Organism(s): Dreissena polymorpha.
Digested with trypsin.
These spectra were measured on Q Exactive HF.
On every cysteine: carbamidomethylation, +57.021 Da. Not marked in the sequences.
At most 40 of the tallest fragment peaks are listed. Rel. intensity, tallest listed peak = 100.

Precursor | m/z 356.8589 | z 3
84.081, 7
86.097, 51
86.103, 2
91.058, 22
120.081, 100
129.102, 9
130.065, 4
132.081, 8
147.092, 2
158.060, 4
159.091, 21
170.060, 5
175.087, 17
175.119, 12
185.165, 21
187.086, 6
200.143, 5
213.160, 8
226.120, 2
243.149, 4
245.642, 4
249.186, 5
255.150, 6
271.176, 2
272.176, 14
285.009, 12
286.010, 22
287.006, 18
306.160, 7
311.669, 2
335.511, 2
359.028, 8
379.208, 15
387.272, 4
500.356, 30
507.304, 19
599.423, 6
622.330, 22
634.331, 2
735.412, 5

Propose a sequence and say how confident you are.
FWIDKGFR (very high, 98%)

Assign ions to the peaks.
mz,ion
175.119,y1
379.208,y3
507.304,y4
622.330,y5
311.669,y5++
735.412,y6
245.642,y4-NH3++
306.160,a2
84.081,Imm-K-NH3
86.097,Imm-L/I
120.081,Imm-F
159.091,Imm-W

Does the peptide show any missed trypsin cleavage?
Yes, 1; the enzyme did not cut after K5.